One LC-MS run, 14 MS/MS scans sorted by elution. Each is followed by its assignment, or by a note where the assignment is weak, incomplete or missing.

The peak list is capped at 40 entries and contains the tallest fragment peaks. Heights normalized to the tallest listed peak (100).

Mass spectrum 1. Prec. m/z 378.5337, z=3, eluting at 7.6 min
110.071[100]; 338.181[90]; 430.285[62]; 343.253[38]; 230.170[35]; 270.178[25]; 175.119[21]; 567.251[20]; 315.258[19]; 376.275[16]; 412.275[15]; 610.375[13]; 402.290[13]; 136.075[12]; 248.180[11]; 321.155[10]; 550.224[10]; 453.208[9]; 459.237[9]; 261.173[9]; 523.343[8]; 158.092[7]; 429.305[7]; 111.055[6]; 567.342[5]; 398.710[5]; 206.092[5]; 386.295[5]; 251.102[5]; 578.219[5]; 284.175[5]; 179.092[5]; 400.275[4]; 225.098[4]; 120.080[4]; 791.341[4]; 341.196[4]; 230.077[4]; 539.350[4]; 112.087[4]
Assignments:
* 110.071 = Imm-H
* 112.087 = Imm-R-NH3
* 136.075 = Imm-Y
* 158.092 = y1-NH3
* 175.119 = y1
* 225.098 = int(SH)
* 230.077 = int(ND)
* 230.170 = cleaved tag
* 284.175 = b3 2+
* 315.258 = a1
* 321.155 = y2-NH3
* 338.181 = y2
* 341.196 = b4 2+
* 343.253 = b1
* 398.710 = b5 2+
* 402.290 = a2
* 412.275 = b2-H2O
* 430.285 = b2
* 453.208 = y3
* 539.350 = a3
* 550.224 = y4-NH3
* 567.251 = y4
* 567.342 = b3
* 791.341 = y6
Best match: [TMT6plex]-ISHNDYR
ID confidence: 0.99

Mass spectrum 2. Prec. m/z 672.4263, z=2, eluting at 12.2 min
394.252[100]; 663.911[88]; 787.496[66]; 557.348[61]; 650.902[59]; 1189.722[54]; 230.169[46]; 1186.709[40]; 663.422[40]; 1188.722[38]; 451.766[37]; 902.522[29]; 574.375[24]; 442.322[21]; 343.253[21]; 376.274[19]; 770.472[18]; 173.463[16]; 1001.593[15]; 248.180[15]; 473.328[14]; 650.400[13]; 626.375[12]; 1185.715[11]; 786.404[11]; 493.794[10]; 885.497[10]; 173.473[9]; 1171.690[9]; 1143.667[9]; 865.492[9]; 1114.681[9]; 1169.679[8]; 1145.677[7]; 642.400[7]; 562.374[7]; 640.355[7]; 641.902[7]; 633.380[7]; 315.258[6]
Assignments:
* 230.169 = cleaved tag
* 315.258 = a1
* 343.253 = b1
* 376.274 = y1
* 394.252 = y5 2+
* 442.322 = b2
* 451.766 = y6 2+
* 557.348 = b3
* 574.375 = y3
* 663.422 = parent-H2O 2+
* 663.911 = parent-NH3 2+
* 770.472 = b5
* 787.496 = y5
* 885.497 = y6-NH3
* 902.522 = y6
* 1001.593 = y7
Best match: [TMT6plex]-LVN[Deamidated]GRPTK[TMT6plex]
ID confidence: 0.95

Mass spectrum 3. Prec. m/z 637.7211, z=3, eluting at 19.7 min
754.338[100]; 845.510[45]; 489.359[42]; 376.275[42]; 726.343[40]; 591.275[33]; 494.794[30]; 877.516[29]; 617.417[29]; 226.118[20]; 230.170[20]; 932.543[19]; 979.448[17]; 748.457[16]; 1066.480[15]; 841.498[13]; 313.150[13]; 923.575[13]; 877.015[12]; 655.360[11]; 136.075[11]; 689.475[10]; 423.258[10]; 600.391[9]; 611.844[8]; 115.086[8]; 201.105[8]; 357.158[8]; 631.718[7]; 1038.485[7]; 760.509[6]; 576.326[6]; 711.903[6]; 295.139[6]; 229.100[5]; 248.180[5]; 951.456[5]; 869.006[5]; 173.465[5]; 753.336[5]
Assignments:
* 136.075 = Imm-Y
* 230.170 = cleaved tag
* 376.275 = y1
* 489.359 = y2
* 494.794 = b4 2+
* 576.326 = b5 2+
* 611.844 = b6 2+
* 631.718 = parent-H2O 3+
* 655.360 = b7 2+
* 689.475 = y4
* 711.903 = b8 2+
* 760.509 = y5
* 923.575 = y6
Best match: [TMT6plex]-TK[TMT6plex]QD[Carbamidomethyl]YASILK[TMT6plex]
ID confidence: 0.70

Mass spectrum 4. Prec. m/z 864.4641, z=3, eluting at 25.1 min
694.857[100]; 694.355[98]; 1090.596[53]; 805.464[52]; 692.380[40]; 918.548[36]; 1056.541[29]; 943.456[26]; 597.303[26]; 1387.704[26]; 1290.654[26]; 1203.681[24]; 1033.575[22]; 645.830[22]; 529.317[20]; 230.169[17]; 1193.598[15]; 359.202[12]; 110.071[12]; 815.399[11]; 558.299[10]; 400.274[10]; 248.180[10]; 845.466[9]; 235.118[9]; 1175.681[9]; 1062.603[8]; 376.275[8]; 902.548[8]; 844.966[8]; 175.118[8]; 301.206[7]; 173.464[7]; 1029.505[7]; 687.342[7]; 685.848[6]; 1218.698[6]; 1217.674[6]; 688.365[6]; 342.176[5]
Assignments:
* 110.071 = Imm-H
* 175.118 = y1
* 230.169 = cleaved tag
* 235.118 = int(PH)
* 301.206 = b1
* 342.176 = y3-NH3
* 359.202 = y3
* 400.274 = b2
* 529.317 = b3
* 558.299 = y5
* 597.303 = y10 2+
* 645.830 = y11 2+
* 685.848 = y12-NH3 2+
* 687.342 = y6
* 692.380 = b4
* 694.355 = y12 2+
* 694.857 = y12 2+ isotope
* 805.464 = b5
* 815.399 = y7
* 918.548 = b6
* 943.456 = y8
* 1033.575 = b7
* 1056.541 = y9
* 1062.603 = a8
* 1090.596 = b8
* 1175.681 = a9
* 1193.598 = y10
* 1203.681 = b9
* 1290.654 = y11
* 1387.704 = y12
Best match: [TMT6plex]-AVEYLLN[Deamidated]GIPPHLQQEAQPSR as its M+1 isotope
ID confidence: 0.90

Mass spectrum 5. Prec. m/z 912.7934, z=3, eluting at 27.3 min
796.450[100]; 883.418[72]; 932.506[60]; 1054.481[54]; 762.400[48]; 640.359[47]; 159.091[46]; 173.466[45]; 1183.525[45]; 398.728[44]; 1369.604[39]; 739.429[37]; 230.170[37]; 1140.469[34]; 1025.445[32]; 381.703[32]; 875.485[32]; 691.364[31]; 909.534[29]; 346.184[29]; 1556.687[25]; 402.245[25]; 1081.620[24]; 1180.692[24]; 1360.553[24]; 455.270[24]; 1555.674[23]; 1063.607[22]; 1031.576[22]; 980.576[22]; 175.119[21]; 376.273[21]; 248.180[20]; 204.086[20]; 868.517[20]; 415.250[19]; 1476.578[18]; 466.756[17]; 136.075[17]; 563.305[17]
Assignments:
* 159.091 = Imm-W
* 175.119 = y1
* 230.170 = cleaved tag
* 415.250 = b2
* 640.359 = b4
* 739.429 = b5
* 796.450 = b6
* 883.418 = y7
* 909.534 = b7
* 980.576 = b8
* 1054.481 = y9
* 1063.607 = b9-H2O
* 1081.620 = b9
* 1180.692 = b10
* 1183.525 = y10
* 1369.604 = y11
* 1555.674 = y12
* 1556.687 = y12 isotope
Best match: [TMT6plex]-NAPQVGIATVWWEGNPC[Carbamidomethyl]NSHLR as its M+1 isotope
ID confidence: 0.99

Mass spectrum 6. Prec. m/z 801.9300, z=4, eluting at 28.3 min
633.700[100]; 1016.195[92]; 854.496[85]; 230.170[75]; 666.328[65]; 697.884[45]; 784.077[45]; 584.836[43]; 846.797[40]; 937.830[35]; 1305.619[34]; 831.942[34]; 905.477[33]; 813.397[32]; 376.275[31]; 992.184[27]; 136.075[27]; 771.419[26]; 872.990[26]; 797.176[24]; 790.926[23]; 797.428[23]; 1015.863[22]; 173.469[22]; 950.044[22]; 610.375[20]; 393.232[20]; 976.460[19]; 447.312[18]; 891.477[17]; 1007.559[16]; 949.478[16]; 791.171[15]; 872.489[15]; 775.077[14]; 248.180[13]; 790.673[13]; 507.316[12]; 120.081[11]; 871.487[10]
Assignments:
* 120.081 = Imm-F
* 136.075 = Imm-Y
* 230.170 = cleaved tag
* 376.275 = y1
* 393.232 = b1
* 447.312 = y2
* 584.836 = y8 2+
* 610.375 = y3
* 633.700 = y12 3+
* 666.328 = b4
* 697.884 = y10 2+
* 771.419 = y11 2+
* 784.077 = b16 3+
* 797.176 = parent-H2O 4+
* 797.428 = parent-NH3 4+
* 813.397 = b5
* 831.942 = b10 2+
* 846.797 = y17 3+
* 854.496 = y5
* 905.477 = b11 2+
* 937.830 = y20 3+
* 950.044 = y12 2+
* 976.460 = b6
* 1007.559 = y13 2+
* 1305.619 = b9
Best match: [TMT6plex]-YGTDFYTLDK[TMT6plex]FPESARPFYAK[TMT6plex] as its M+1 isotope
ID confidence: 0.99

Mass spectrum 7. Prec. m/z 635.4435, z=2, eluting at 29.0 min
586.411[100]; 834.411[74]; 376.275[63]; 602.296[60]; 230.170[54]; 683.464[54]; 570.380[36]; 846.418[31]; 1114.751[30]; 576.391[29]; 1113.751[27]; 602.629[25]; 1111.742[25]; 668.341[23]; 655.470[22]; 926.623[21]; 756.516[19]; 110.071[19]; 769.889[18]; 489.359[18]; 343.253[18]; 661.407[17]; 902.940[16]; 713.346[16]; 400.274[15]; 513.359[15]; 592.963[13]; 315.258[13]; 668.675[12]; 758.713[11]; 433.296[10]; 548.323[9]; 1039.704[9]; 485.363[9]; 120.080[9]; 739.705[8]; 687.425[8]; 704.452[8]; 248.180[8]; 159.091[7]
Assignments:
* 230.170 = cleaved tag
* 315.258 = a1
* 343.253 = b1
* 376.275 = y1
* 400.274 = b2
* 485.363 = a3
* 489.359 = y2
* 513.359 = b3
* 570.380 = b4
* 586.411 = y3
* 655.470 = a5
* 683.464 = b5
* 756.516 = y5
* 926.623 = y7
Best match: [TMT6plex]-LGLGIPLK[TMT6plex] as its M+1 isotope
ID confidence: 0.90

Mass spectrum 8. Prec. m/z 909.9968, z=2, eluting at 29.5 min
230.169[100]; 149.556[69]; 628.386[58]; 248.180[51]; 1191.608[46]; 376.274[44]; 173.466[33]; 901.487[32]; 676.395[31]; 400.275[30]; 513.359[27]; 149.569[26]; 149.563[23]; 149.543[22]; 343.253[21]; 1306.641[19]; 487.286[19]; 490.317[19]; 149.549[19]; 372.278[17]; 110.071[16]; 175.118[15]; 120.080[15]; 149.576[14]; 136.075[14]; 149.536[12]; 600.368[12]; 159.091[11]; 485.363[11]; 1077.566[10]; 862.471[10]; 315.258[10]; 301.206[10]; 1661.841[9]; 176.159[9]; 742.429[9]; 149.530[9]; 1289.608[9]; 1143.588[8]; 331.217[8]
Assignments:
* 159.091 = Imm-W
* 230.169 = cleaved tag
* 372.278 = a2
* 376.274 = y1
* 400.275 = b2
* 485.363 = a3
* 490.317 = y2
* 513.359 = b3
* 628.386 = b4
* 676.395 = y3
* 742.429 = b5
* 862.471 = y4
* 901.487 = parent-NH3 2+
* 1077.566 = y6
* 1143.588 = b8
* 1191.608 = y7
* 1289.608 = y8-NH3
* 1306.641 = y8
Best match: [TMT6plex]-GLIN[Deamidated]NNTWWNK[TMT6plex]
ID confidence: 0.98

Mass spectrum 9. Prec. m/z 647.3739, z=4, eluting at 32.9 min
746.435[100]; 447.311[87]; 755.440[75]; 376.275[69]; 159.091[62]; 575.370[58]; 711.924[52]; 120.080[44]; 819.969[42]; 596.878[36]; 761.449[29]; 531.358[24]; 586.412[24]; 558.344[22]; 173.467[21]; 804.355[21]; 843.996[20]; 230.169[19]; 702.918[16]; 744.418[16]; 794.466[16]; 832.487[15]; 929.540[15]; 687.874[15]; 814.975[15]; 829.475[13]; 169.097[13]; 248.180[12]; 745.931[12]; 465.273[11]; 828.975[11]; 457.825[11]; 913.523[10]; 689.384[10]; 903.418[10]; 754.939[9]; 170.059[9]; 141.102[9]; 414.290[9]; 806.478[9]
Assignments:
* 120.080 = Imm-F
* 141.102 = int(PA-CO)
* 159.091 = Imm-W
* 169.097 = int(PA)
* 230.169 = cleaved tag
* 376.275 = y1
* 447.311 = y2
* 457.825 = b4 2+
* 465.273 = y6 2+
* 531.358 = b5 2+
* 558.344 = y3-NH3
* 575.370 = y3
* 596.878 = b6 2+
* 702.918 = b8-H2O 2+
* 711.924 = b8 2+
* 744.418 = y4-NH3
* 746.435 = b9-H2O 2+
* 755.440 = b9 2+
* 761.449 = y4
* 819.969 = b10-H2O 2+
* 828.975 = b10 2+
* 829.475 = b10 2+ isotope
* 832.487 = y5
* 929.540 = y6
Best match: [TMT6plex]-K[TMT6plex]LTIFMTESFPAWQAK[TMT6plex] as its M+1 isotope
ID confidence: 0.99

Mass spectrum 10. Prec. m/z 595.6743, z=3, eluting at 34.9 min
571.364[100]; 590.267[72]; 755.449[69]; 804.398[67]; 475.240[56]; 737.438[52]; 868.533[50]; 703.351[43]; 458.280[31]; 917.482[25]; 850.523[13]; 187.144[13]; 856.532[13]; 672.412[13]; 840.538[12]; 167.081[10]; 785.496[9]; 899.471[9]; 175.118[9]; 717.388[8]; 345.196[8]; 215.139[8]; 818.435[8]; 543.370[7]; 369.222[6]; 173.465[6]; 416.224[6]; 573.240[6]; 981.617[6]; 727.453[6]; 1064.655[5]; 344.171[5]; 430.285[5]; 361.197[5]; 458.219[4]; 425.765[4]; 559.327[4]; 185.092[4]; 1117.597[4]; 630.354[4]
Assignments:
* 167.081 = int(PS-H2O)
* 175.118 = y1
* 185.092 = int(PS)
* 187.144 = int(LT-CO)
* 215.139 = int(LT)
* 344.171 = y2-NH3
* 345.196 = b1
* 361.197 = y2
* 430.285 = a2
* 458.219 = y3-NH3
* 458.280 = b2
* 475.240 = y3
* 543.370 = a3
* 571.364 = b3
* 573.240 = y4-NH3
* 590.267 = y4
* 703.351 = y5
* 727.453 = a5
* 737.438 = b5-H2O
* 755.449 = b5
* 804.398 = y6
* 840.538 = a6
* 850.523 = b6-H2O
* 868.533 = b6
* 899.471 = y7-H2O
* 917.482 = y7
* 981.617 = b7
* 1064.655 = b8-H2O
* 1117.597 = y9
Best match: [TMT6plex]-DLLPSLLTLN[Deamidated]NWR
ID confidence: 0.99

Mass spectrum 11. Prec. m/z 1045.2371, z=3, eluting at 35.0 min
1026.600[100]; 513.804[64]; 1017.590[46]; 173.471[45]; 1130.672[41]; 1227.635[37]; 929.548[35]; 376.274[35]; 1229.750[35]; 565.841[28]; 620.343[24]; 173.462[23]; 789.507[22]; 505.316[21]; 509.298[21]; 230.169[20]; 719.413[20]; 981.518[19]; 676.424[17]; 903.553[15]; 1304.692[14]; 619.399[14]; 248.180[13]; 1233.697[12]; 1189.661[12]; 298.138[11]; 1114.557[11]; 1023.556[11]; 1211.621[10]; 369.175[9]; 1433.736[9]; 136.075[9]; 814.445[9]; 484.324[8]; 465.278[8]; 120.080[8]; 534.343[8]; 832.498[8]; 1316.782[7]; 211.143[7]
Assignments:
* 136.075 = Imm-Y
* 211.143 = int(PL)
* 230.169 = cleaved tag
* 376.274 = y1
* 465.278 = y6 2+
* 505.316 = y2
* 513.804 = y7 2+
* 619.399 = b3
* 620.343 = y3
* 676.424 = b4
* 719.413 = y4
* 789.507 = b5
* 814.445 = y12-H2O 2+
* 832.498 = y5
* 903.553 = b6
* 929.548 = y6
* 1017.590 = b7
* 1026.600 = y7
* 1130.672 = b8
* 1189.661 = y8
* 1229.750 = b9
* 1304.692 = y9
* 1316.782 = b10
* 1433.736 = y10
Best match: [TMT6plex]-YLLGLNNLVSN[Deamidated]GIVEDYPPLVDEK[TMT6plex]
ID confidence: 0.90

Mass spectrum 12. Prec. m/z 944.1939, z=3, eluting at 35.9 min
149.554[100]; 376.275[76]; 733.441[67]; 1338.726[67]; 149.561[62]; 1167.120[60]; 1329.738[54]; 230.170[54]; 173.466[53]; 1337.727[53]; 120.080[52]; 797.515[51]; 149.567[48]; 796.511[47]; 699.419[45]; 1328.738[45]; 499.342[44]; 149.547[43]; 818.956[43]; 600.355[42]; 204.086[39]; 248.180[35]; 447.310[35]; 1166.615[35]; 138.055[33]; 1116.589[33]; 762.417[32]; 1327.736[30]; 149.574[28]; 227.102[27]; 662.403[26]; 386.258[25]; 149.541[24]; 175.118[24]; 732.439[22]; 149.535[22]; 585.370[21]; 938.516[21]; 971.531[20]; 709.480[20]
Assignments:
* 120.080 = Imm-F
* 175.118 = y1
* 230.170 = cleaved tag
* 386.258 = b2
* 499.342 = b3
* 585.370 = y5
* 709.480 = b5
* 732.439 = y6
* 796.511 = b6
* 938.516 = parent-NH3 3+
* 1166.615 = y21 2+
* 1167.120 = y21 2+ isotope
Best match: [TMT6plex]-GVLPLSPC[Carbamidomethyl]LLTTPAENAIFPISLR with a sodium ion in place of a proton (+21.982 Da) (unlocalised)
ID confidence: 0.40

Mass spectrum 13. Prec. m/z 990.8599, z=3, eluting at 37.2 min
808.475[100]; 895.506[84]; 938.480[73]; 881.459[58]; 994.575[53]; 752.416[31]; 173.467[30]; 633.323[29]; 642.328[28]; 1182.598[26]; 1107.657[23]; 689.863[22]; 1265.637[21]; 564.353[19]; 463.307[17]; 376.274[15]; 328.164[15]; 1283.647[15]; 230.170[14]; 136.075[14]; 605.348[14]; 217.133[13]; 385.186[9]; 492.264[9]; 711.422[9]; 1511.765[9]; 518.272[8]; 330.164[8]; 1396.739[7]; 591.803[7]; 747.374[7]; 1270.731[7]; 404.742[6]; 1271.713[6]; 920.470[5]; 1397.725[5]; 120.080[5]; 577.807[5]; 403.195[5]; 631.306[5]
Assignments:
* 120.080 = Imm-F
* 136.075 = Imm-Y
* 230.170 = cleaved tag
* 330.164 = int(TID)
* 376.274 = y1
* 403.195 = int(GPFT)
* 404.742 = y5 2+
* 463.307 = y2
* 492.264 = b2
* 564.353 = y3
* 605.348 = b3
* 711.422 = y4
* 752.416 = b4
* 808.475 = y5
* 881.459 = b5
* 895.506 = y6
* 920.470 = b6-H2O
* 938.480 = b6
* 994.575 = y7
* 1107.657 = y8
* 1182.598 = b8
* 1265.637 = b9-H2O
* 1270.731 = y9
* 1283.647 = b9
* 1396.739 = b10
* 1511.765 = b11
Best match: [TMT6plex]-FDIFEGPFTIDSTYIVSPFTSK[TMT6plex] as its M+1 isotope
ID confidence: 0.99

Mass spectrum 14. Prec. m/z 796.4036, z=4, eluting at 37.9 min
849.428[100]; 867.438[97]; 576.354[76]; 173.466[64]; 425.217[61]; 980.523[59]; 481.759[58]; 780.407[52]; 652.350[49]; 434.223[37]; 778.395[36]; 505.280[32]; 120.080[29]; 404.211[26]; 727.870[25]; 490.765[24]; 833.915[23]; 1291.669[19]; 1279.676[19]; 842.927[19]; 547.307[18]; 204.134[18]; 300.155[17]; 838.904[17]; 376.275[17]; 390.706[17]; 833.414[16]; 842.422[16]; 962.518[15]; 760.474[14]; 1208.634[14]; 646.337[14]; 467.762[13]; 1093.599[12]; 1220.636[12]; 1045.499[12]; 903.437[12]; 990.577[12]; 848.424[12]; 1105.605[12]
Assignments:
* 120.080 = Imm-F
* 300.155 = int(IDA)
* 376.275 = y1
* 505.280 = b3
* 576.354 = y3
* 652.350 = b4
* 760.474 = y5
* 780.407 = b5
* 838.904 = y12 2+
* 849.428 = b6-H2O
* 867.438 = b6
* 962.518 = b7-H2O
* 980.523 = b7
* 990.577 = y7-CH4SO
* 1045.499 = y16 2+
* 1093.599 = b8
* 1208.634 = b9
* 1279.676 = b10
Best match: [TMT6plex]-SSTFQSIIDAVQTYADD[Carbamidomethyl]FM[Oxidation]AIAEK[TMT6plex]
ID confidence: 0.35
Not ruled out: [TMT6plex]-SSTFQSIIDAVQTYAD[Carbamidomethyl]DFM[Oxidation]AIAEK[TMT6plex] (0.35)

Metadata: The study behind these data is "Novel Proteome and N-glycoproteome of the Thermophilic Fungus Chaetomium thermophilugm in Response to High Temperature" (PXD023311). Sample species: Thermochaetoides thermophila. Digested with trypsin. Precursors were fragmented using HCD; instrument: Q Exactive Plus.